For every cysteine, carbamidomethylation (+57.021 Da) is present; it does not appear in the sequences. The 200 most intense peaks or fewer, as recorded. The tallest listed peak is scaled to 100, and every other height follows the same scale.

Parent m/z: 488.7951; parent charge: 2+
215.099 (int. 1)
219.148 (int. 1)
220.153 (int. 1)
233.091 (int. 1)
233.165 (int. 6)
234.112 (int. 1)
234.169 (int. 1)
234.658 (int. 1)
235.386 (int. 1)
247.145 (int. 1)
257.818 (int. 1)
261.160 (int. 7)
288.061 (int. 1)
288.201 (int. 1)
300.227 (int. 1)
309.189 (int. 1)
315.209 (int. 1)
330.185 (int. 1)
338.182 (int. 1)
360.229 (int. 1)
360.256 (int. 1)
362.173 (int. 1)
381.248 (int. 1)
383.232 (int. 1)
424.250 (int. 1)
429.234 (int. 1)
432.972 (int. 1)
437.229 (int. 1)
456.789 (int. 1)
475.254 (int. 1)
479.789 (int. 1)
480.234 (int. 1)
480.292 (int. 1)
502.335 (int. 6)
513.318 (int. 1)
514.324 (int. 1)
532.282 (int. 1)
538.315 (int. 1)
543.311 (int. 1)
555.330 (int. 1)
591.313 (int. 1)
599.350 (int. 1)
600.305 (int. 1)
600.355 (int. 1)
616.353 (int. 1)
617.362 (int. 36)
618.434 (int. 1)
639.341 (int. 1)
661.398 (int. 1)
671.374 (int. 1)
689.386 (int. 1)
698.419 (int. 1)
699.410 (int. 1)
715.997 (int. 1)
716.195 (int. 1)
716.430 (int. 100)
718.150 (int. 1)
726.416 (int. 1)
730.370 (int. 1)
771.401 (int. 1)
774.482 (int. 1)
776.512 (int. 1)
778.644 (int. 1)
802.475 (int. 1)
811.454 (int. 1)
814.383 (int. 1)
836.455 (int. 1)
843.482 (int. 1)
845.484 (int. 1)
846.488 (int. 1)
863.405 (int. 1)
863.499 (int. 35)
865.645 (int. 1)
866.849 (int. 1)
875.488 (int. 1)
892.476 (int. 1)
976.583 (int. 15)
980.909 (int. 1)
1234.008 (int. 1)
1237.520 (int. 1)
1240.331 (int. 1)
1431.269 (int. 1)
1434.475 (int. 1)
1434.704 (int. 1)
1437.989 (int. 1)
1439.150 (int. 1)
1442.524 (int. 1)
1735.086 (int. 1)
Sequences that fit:
  LFVDK[+86.0368]IR, 90%
PTMs: hydroxyisobutyrylation on K5 | Mass error: +0.3 ppm | Explained intensity: 95% | Cleavages seen: 6 of 6 | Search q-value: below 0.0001 | Measured neutral mass: 975.576 Da
Peaks accounted for: [(219.148, "internal FV-CO"), (233.165, "a2+"), (234.169, "a2+ isotope"), (247.145, "internal FV"), (261.160, "b2+"), (288.201, "y2+"), (360.229, "b3+"), (362.173, "internal FVD"), (429.234, "internal VDK[+86.0368]"), (475.254, "b4+"), (479.789, "precursor-H2O++"), (502.335, "y3+"), (599.350, "y4-H2O+"), (617.362, "y4+"), (671.374, "b5-H2O+"), (689.386, "b5+"), (698.419, "y5-H2O+"), (699.410, "y5-NH3+"), (716.430, "y5+"), (802.475, "b6+"), (845.484, "y6-H2O+"), (863.499, "y6+"), (976.583, "precursor+")]

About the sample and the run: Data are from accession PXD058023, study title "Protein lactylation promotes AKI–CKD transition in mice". The sample originates from Mus musculus. Conditions of this sample: material: kidney. Digested with trypsin. Tandem mass spectra were obtained on timsTOF Pro. Fragments with a clear isotope pattern were recalculated as singly charged ions.